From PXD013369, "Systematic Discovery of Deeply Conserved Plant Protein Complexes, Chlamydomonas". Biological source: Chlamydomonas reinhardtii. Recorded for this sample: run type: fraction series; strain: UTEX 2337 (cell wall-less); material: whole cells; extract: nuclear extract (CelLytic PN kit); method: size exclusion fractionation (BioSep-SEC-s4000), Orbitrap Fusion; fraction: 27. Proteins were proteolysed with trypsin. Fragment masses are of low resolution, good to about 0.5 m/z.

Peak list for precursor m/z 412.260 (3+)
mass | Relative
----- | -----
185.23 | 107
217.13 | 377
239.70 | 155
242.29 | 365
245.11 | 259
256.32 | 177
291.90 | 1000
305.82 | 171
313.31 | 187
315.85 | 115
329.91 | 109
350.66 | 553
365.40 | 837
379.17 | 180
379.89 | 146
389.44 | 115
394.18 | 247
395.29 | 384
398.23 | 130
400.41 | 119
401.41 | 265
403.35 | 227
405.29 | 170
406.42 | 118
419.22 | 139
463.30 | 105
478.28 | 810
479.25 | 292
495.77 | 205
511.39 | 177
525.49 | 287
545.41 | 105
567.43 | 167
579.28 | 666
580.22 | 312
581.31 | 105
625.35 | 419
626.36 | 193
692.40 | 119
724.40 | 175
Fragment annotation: 478.28 (y4), 239.70 (y4++), 625.35 (y5 +F), 313.31 (y5++), 724.40 (y6 +V), 398.23 (b3 +RKI), 511.39 (b4 +I), 256.32 (b4++), 305.82 (b5++ +V), 379.17 (b6++ +F), 479.25 (y4 iso1), 626.36 (y5 iso1)
Match: RKIIVFPFSK (very likely, 90%)
Mods: none | Chemical formula: C61H99N15O12 | Monoisotopic mass: 1233.7598 Da | Backbone bonds with an ion: 4 of 9 | Protein match: Peptidase M11 gametolysin domain-containing protein (CHLRE_06g278165v5, A0A2K3DP12) | Precursor neutral mass: 1233.758 Da | Order taken from the database: R1-I3, P7-K10